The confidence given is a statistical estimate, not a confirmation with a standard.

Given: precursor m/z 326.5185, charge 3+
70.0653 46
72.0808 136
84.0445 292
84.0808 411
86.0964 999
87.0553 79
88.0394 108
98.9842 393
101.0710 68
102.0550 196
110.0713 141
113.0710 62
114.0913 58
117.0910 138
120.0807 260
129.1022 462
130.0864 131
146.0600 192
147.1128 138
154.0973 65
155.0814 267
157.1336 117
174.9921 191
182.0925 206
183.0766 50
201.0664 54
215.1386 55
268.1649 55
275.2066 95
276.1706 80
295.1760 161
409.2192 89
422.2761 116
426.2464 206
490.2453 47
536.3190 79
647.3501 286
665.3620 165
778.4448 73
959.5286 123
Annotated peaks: y1 at 147.1128, y2 at 275.2066, y3 at 422.2761, y4 at 536.3190, y5 at 665.3620, y6 at 778.4448, y1-H2O at 129.1022, y1-NH3 at 130.0864, y5-H2O at 647.3501, b2-H2O at 182.0925, b2-NH3 at 183.0766, b3-H2O at 295.1760, a1 at 101.0710, int FK at 276.1706, immonium E-H2O at 84.0445, immonium K-NH3 at 84.0808, immonium L/I at 86.0964, immonium N at 87.0553, immonium E at 102.0550, immonium F at 120.0807
Proposed sequence: QAIENFKK - near certain, 99%
PTMs: none
Matched intensity: 63%
Backbone bonds with an ion: 6 of 7
Organism: Helicobacter pylori

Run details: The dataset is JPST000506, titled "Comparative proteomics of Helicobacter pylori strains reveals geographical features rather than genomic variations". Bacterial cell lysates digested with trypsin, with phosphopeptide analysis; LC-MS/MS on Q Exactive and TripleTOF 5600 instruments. Cleaved with trypsin.